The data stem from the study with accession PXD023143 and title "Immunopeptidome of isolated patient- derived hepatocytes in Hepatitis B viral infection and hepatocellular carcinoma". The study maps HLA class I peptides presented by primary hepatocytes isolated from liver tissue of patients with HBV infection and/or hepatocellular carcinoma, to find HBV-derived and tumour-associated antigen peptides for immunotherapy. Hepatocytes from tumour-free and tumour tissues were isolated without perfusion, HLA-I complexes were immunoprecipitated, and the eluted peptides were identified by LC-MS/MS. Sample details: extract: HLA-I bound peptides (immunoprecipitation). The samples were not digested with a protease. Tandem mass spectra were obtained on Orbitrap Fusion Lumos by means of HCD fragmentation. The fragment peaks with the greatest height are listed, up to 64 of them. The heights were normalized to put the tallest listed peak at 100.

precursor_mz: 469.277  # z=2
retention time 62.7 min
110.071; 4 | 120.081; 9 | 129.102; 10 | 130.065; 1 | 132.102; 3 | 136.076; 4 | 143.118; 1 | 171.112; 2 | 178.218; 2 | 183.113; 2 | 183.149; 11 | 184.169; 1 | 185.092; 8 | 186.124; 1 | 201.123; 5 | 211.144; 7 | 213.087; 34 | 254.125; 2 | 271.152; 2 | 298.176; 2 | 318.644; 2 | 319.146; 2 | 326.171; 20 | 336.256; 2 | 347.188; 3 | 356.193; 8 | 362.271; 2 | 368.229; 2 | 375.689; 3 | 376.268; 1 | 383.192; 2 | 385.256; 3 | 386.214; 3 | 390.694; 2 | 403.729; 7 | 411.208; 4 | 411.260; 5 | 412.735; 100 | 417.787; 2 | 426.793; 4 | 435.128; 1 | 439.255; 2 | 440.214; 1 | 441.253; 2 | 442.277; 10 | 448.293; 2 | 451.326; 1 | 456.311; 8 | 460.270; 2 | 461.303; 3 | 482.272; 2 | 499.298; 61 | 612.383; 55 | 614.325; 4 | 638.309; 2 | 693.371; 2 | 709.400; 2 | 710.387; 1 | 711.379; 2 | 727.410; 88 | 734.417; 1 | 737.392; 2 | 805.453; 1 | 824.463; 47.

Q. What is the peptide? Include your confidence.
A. LPDLGGPRL [confident]

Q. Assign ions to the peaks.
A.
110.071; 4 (?) | 120.081; 9 (?) | 129.102; 10 (?) | 130.065; 1 (?) | 132.102; 3 (y1+) | 136.076; 4 (?) | 143.118; 1 (internal LG-CO) | 171.112; 2 (internal LG) | 178.218; 2 (?) | 183.113; 2 (?) | 183.149; 11 (a2+) | 184.169; 1 (?) | 185.092; 8 (internal PD-CO) | 186.124; 1 (?) | 201.123; 5 (?) | 211.144; 7 (b2+) | 213.087; 34 (internal PD) | 254.125; 2 (?) | 271.152; 2 (?) | 298.176; 2 (a3+) | 318.644; 2 (?) | 319.146; 2 (?) | 326.171; 20 (b3+) | 336.256; 2 (?) | 347.188; 3 (?) | 356.193; 8 (?) | 362.271; 2 (?) | 368.229; 2 (y3-NH3+) | 375.689; 3 (?) | 376.268; 1 (?) | 383.192; 2 (internal PDLG) | 385.256; 3 (y3+) | 386.214; 3 (?) | 390.694; 2 (?) | 403.729; 7 (b8++) | 411.208; 4 (?) | 411.260; 5 (a4+) | 412.735; 100 (y8++) | 417.787; 2 (?) | 426.793; 4 (?) | 435.128; 1 (?) | 439.255; 2 (b4+) | 440.214; 1 (internal PDLGG) | 441.253; 2 (?) | 442.277; 10 (y4+) | 448.293; 2 (?) | 451.326; 1 (?) | 456.311; 8 (?) | 460.270; 2 (prec-H2O++) | 461.303; 3 (?) | 482.272; 2 (y5-NH3+) | 499.298; 61 (y5+) | 612.383; 55 (y6+) | 614.325; 4 (?) | 638.309; 2 (?) | 693.371; 2 (?) | 709.400; 2 (y7-H2O+) | 710.387; 1 (y7-NH3+) | 711.379; 2 (?) | 727.410; 88 (y7+) | 734.417; 1 (?) | 737.392; 2 (?) | 805.453; 1 (?) | 824.463; 47 (y8+).